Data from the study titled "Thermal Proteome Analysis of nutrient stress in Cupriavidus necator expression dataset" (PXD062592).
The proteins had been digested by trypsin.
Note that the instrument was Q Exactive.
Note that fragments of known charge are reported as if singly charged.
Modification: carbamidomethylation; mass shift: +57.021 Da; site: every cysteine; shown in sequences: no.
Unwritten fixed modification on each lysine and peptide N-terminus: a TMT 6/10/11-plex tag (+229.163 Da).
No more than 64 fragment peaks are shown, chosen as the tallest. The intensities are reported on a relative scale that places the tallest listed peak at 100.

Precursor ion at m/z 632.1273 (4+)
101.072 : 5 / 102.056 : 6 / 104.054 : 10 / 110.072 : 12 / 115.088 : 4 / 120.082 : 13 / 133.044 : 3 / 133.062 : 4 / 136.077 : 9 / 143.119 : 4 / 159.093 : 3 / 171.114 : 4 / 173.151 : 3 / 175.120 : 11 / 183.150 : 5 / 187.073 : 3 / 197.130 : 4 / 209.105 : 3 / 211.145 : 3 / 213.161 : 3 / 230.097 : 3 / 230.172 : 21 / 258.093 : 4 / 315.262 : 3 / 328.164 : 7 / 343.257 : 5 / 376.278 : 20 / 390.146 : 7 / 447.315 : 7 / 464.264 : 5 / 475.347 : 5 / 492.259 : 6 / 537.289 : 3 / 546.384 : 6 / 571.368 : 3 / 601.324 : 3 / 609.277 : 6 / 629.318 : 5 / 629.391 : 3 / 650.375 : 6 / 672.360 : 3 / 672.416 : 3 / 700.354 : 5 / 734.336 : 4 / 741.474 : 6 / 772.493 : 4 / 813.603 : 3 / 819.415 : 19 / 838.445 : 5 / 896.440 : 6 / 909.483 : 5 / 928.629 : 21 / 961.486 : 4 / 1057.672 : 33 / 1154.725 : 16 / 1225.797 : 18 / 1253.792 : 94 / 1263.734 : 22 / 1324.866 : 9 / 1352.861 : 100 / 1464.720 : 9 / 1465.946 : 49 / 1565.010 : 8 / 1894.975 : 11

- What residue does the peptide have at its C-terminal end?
  Residue: threonine (T).

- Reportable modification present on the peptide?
  No, none.

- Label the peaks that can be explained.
  y3 +HAT = 328.164, y6 +SGH = 609.277, y8 +PL = 819.415, y10 +AA = 961.486, b1 +L = 343.257, b3 +LK = 813.603, b4 +D = 928.629, b5 +E = 1057.672, b6 +P = 1154.725, b7 +V = 1253.792, b8 +V = 1352.861, b9 +L = 1465.946, b10 +V = 1565.010, y1-H2O = 102.056, a1 = 315.262, a7 = 1225.797, a8 = 1324.866, int. VA-CO = 143.119, int. VA = 171.114, int. PL-CO = 183.150, int. PV = 197.130, int. HA = 209.105, int. PL = 211.145, int. VL = 213.161, int. PLSGH = 492.259, int. PLSGHH = 629.318, imm H = 110.072, cleaved tag = 230.172

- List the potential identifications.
  LLKDEPVVLVAAPLSGHHAT
Estimated confidence: 0.99

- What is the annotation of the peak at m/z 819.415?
  It is y8 at m/z 819.415: the last 8 residues (PLSGHHAT), charge 1+.

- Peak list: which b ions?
  b1, b3, b4, b5, b6, b7, b8, b9 and b10.

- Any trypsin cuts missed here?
  Missed after K3; count 1.

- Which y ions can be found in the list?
  y3, y6, y8 and y10.